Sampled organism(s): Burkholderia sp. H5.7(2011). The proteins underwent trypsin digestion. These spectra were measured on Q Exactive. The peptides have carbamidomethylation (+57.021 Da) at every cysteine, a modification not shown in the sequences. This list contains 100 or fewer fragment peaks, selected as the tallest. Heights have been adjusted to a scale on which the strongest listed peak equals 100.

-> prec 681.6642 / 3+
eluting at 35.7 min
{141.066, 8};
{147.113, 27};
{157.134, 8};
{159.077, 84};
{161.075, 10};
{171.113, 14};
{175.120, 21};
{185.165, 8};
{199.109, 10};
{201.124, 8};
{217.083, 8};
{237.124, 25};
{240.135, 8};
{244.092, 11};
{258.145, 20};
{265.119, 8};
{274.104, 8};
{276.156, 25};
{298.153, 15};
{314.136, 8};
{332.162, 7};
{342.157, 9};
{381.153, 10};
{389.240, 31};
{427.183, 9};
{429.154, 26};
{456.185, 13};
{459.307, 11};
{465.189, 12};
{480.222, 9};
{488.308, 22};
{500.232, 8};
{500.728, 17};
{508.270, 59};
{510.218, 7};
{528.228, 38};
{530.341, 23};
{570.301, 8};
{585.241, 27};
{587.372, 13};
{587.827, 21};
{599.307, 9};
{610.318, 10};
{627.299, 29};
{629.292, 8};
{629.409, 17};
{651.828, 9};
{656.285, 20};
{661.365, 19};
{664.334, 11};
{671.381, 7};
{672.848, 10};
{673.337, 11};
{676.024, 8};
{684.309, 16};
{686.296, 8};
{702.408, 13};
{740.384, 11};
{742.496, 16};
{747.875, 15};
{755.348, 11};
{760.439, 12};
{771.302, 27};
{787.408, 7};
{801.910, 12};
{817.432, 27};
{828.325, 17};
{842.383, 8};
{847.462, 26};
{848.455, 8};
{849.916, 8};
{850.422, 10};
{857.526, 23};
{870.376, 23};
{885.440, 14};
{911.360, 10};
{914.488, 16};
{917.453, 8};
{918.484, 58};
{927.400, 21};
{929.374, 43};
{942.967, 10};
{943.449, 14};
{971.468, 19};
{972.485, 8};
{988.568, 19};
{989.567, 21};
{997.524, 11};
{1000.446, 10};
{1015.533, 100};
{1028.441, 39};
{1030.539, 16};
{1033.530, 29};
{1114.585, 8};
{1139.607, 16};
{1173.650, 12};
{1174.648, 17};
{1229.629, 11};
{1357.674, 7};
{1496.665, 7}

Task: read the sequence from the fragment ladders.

Converting the precursor at m/z 681.6642 (3+) to neutral mass gives 2041.971 Da.

Beginning at water plus a proton (19.018), read the y ions from the C-terminus:
y1 147.113: +128.095 = K
y2 276.156: +129.043 = E
y3 389.240: +113.084 = L/I
y4 488.308: +99.068 = V
y5 587.372: +99.064 = V
y6 702.408: +115.036 = D
y7 817.432: +115.024 = D
y8 918.484: +101.052 = T
y9 1015.533: +97.049 = P
y10 1114.585: +99.052 = V
y11 1229.629: +115.044 = D
y12 1357.674: +128.045 = Q
MH+ exceeds the last y ion by 685.30, corresponding to an unassigned stretch

Reading from the N-terminal end, the b series starts at a proton (1.007):
b2 159.077: +158.070 = a gap (could be A + S, or G + T, in either order)
b3 274.104: +115.027 = a mass that would fit D
b ion 686.296: +412.192 = an unassigned stretch
b ion 929.374: +243.078 = a gap (could be D + Q, or E + N, in either order)
b ion 1028.441: +99.067 = V

Partial sequence: [158.070 Da][115.027 Da][412.192 Da]QDVPTDDVVLEK. Each L may be isoleucine.

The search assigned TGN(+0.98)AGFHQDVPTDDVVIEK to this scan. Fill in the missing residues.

158.070: TG, 158.069 by calculation
115.027: N(+0.98), 115.027 by calculation
412.192: AGFH, 412.186 by calculation
Total: 2041.959 Da calculated, 2041.971 Da from the precursor.

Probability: 0.99
Explained peaks: [(141.066, "b2-H2O"), (147.113, "y1"), (159.077, "b2"), (171.113, "int. PT-CO"), (199.109, "int. PT"), (217.083, "int. TD"), (244.092, "int. QD"), (258.145, "y2-H2O"), (274.104, "b3"), (276.156, "y2"), (314.136, "int. PTD"), (342.157, "int. GFH"), (381.153, "int. HQD"), (389.240, "y3"), (456.185, "b9-H2O(2+)"), (465.189, "b9(2+)"), (480.222, "int. HQDV"), (488.308, "y4"), (508.270, "y9(2+)"), (528.228, "int. PTDDV"), (587.372, "y5"), (627.299, "int. PTDDVV"), (686.296, "b7"), (702.408, "y6"), (747.875, "y13(2+)"), (817.432, "y7"), (849.916, "y15(2+)"), (850.422, "y15(2+) M+1"), (885.440, "y16(2+)"), (911.360, "b9-H2O"), (918.484, "y8"), (929.374, "b9"), (942.967, "y17(2+)"), (971.468, "y18(2+)"), (997.524, "y9-H2O"), (1000.446, "a10"), (1015.533, "y9"), (1028.441, "b10"), (1114.585, "y10"), (1229.629, "y11"), (1357.674, "y12")]